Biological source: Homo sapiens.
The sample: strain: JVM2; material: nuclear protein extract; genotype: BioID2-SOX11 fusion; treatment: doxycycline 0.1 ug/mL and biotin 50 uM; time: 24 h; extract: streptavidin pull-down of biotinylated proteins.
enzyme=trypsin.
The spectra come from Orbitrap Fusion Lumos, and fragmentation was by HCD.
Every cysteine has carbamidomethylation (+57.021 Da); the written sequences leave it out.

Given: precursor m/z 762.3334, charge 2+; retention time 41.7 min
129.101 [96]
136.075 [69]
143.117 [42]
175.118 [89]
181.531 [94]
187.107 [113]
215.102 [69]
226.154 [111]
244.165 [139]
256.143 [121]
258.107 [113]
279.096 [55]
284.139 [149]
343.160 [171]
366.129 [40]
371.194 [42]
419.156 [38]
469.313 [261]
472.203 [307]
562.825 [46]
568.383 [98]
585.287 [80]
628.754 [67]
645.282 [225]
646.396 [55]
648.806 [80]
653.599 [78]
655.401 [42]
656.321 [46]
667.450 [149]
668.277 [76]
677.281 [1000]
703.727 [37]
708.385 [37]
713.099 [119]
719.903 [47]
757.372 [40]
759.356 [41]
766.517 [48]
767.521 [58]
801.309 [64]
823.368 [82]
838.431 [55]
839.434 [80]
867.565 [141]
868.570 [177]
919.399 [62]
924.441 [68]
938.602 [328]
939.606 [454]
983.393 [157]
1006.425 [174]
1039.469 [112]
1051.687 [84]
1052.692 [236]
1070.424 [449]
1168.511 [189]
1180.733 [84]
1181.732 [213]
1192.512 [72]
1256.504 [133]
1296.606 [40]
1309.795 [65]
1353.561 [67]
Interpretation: GLPWSCSADEVM[+15.9949]R
P(correct): 99%
Explained intensity: 33%
Bonds covered: 6 of 12
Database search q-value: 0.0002
From protein: Heterogeneous nuclear ribonucleoprotein H2 (HNRNPH2, P55795)
Residues: 17-29
Measured neutral mass: 1522.652 Da
Residues whose order the peaks leave open: G1-L2, S7-M12
Ions assigned:
  143.117 a2
  175.118 y1
  628.754 y10²⁺
  645.282 y11-CH4SO²⁺
  668.277 y11-H2O²⁺
  677.281 y11²⁺
  823.368 y7
  919.399 y8-CH4SO
  983.393 y8
  1006.425 y9-CH4SO
  1070.424 y9
  1192.512 y10-CH4SO
  1256.504 y10
  1353.561 y11
Another precursor seems to contribute: DVQEIATVVVPKPK [z=2] - b2 215.102, y2 244.165, b3 343.160, y4 469.313, b4 472.203, y5 568.383, b5 585.287, b6 656.321, y6 667.450, b7 757.372, y7 766.517, y8 867.565, y9 938.602, y10 1051.687, y11 1180.733